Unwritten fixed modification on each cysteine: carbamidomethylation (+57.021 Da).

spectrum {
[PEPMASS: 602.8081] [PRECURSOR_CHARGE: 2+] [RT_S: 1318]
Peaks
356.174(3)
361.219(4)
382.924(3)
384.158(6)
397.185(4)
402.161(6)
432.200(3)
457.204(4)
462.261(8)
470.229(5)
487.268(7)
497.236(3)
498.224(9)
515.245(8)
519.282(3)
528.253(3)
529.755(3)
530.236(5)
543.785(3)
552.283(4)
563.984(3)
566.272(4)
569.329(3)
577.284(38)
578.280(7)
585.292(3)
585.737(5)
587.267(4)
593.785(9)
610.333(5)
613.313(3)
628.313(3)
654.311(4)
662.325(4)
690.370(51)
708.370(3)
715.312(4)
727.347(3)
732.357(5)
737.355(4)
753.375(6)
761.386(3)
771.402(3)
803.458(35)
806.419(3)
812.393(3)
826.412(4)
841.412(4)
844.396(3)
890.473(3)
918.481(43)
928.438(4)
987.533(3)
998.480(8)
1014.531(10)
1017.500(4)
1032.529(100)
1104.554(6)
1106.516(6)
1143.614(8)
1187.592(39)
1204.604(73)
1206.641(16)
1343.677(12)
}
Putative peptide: TANDLIDTVDK (high)
Mods: none; Chemical formula: C50H85N13O21; Bond coverage: 8 of 10; Observed mass: 1203.602 Da
Ions assigned:
384.158 → b4-H2O
402.161 → b4
462.261 → y4
497.236 → b5-H2O
498.224 → b5-NH3
515.245 → b5
552.283 → y10^2+
577.284 → y5
690.370 → y6
803.458 → y7
844.396 → b8
918.481 → y8
1032.529 → y9
1204.604 → prec

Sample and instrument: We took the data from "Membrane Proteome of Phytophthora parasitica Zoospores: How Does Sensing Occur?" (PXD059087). Sample from Phytophthora nicotianae. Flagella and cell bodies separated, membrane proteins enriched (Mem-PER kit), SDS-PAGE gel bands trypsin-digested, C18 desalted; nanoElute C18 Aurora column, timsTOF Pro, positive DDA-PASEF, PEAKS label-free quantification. The sample: material: zoospore flagella membrane fraction; time: zoospore stage; medium: V8 liquid medium, then 2% water agar for 7 days, zoospores released in water; extract: membrane-enriched (Mem-PER), SDS-PAGE gel band in-gel tryptic digest. Protease: trypsin. Acquisition was done on timsTOF Pro.